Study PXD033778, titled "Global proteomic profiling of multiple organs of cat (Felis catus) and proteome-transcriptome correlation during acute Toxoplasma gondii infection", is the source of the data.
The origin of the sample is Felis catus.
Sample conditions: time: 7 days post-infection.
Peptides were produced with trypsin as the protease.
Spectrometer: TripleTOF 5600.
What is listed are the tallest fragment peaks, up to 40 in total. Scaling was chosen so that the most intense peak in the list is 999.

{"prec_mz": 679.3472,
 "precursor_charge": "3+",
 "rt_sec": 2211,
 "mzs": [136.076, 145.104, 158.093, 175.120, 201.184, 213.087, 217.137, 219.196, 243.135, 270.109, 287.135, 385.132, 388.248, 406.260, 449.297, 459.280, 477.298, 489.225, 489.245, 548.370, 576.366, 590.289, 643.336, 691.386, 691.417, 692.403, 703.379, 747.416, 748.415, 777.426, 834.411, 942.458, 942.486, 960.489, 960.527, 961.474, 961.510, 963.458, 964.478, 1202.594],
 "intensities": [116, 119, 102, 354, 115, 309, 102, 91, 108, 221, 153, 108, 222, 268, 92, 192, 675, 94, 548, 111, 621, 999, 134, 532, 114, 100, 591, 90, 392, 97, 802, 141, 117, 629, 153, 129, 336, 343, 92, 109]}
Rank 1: [+304.2054]-TAVDGPDLEMLTGQER (99%)
Chemical formula: C78[13C]7H142N23[15N]O31S | Bond coverage: 12 of 15 | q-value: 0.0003 | Organism: Felis catus | Precursor neutral mass: 2035.020 Da | Residues whose order the peaks leave open: P6-D7, G13-E15
Peak assignments: 158.093 -> y1-17, 175.120 -> y1, 213.087 -> internal PD, 243.135 -> internal LE, 270.109 -> internal DGP, 287.135 -> y2-17, 406.260 -> b1, 449.297 -> a2, 459.280 -> b2-18, 477.298 -> b2, 489.245 -> y4, 548.370 -> a3, 576.366 -> b3, 590.289 -> y5, 691.386 -> b4, 703.379 -> y6, 748.415 -> b5, 834.411 -> y7, 942.486 -> b7-18, 960.489 -> b7, 963.458 -> y8